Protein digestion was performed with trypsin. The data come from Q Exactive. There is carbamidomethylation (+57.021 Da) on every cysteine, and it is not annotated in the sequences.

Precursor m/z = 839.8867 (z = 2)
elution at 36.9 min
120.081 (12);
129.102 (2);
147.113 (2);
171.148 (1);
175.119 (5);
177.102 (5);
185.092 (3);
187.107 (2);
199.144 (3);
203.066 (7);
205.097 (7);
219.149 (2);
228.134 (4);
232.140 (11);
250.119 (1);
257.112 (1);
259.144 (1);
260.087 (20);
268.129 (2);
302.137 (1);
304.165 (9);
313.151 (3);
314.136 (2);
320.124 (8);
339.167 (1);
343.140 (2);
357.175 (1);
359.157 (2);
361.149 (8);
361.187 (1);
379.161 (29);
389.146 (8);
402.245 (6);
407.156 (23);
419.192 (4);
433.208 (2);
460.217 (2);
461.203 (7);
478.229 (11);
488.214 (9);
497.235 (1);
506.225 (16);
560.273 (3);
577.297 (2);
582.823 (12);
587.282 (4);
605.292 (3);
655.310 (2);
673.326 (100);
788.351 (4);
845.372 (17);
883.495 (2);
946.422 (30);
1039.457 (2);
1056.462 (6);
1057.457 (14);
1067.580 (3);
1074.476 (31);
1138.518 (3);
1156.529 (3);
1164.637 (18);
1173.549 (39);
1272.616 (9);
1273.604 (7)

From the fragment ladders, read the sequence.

The neutral mass calculated from the precursor m/z 839.8867 and charge 2+ is 1677.759 Da.

The y-ion series, read from the C-terminus, with a start of 19.018 (water plus a proton):
y1 175.119: +156.101 = R
y2 232.140: +57.021 = G
y? 673.326: +441.186 = unidentified residues
y? 788.351: +115.025 = D
y? 845.372: +57.021 = G
y? 946.422: +101.050 = T
y? 1074.476: +128.054 = Q
y? 1173.549: +99.073 = V
y? 1272.616: +99.067 = V
End of the y ladder to MH+: 406.15 = unidentified residues

From the N-terminus, the b series, with one proton (1.007) as its origin:
b2 203.066: +202.059 = a gap that may be A + M, or D + S (this step gives no order)
b3 260.087: +57.021 = G
b4 407.156: +147.069 = F
b5 506.225: +99.069 = V
b6 605.292: +99.067 = V

Combined: <202.059>GFVVQTGD<441.186>GR. These steps give only the mass of each gap.

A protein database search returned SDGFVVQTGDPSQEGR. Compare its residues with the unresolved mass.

202.059 = SD (calculated 202.059)
441.186 = PSQE (calculated 441.186)
Whole peptide: calculated 1677.759 Da, measured 1677.759.

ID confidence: high, 99%
Peak assignments: {"imm. F": 120.081, "VV-CO internal": 171.148, "y1": 175.119, "GF-CO internal": 177.102, "PS internal": 185.092, "VV internal": 199.144, "b2": 203.066, "GF internal": 205.097, "VQ internal": 228.134, "y2": 232.140, "b3": 260.087, "GFV internal": 304.165, "PSQ internal": 313.151, "DGF internal": 320.124, "a4": 379.161, "b4-H2O": 389.146, "b4": 407.156, "DGFV internal": 419.192, "a5": 478.229, "b5-H2O": 488.214, "b5": 506.225, "a6": 577.297, "y11^2": 587.282, "b6": 605.292, "y6-H2O": 655.310, "y6": 673.326, "y7": 788.351, "y8": 845.372, "y9": 946.422, "y10-H2O": 1056.462, "y10-NH3": 1057.457, "y10": 1074.476, "y11-NH3": 1156.529, "y11": 1173.549, "y12": 1272.616}